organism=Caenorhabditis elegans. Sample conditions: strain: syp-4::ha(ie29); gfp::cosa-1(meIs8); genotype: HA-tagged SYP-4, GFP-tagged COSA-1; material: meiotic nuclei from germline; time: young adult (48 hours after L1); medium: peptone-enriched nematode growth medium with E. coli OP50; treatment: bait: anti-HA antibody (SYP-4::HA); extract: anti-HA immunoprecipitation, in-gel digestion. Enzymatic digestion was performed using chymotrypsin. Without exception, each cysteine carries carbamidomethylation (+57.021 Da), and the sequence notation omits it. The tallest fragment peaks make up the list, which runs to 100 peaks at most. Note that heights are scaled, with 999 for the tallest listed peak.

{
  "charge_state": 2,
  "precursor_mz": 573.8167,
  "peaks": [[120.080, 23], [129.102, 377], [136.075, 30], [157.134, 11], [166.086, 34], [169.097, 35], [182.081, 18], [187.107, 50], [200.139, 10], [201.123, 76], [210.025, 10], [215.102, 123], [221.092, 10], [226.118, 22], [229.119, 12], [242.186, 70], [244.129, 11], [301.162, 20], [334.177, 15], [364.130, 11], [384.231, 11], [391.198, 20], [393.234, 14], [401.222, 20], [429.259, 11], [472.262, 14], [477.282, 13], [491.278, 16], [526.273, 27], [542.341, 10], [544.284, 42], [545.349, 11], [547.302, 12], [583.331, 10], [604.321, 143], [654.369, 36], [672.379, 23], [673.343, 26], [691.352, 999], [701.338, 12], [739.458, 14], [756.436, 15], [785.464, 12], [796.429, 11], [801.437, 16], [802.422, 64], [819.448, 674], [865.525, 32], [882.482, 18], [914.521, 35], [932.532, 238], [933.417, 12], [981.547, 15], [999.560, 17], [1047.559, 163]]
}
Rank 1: VDIKSGRGPAF
Conf.: 99%
Formula: C51H83N15O15 | Monoisotopic mass: 1145.6193 Da | Explained intensity: 78% | Bond coverage: 9 of 10 | Protein match: Probable splicing factor, arginine/serine-rich 3 (rsp-3, Q9NEW6) | Position in protein: 38-48 | Neutral mass: 1145.619 Da | Order not shown by the fragments: P9-A10
Annotation:
166.086	y1
334.177	y3
391.198	y4
547.302	y5
604.321	y6
691.352	y7
819.448	y8
932.532	y9
1047.559	y10
215.102	b2
756.436	b7
981.547	b10
491.278	b10^2
673.343	y7-H2O
801.437	y8-H2O
802.422	y8-NH3
401.222	y8-H2O^2
914.521	y9-H2O
796.429	b8-NH3
187.107	a2
169.097	internal PA
201.123	internal DI-CO
226.118	internal GPA
229.119	internal DI
242.186	internal IK
301.162	internal SGR
429.259	internal KSGR
120.080	imm F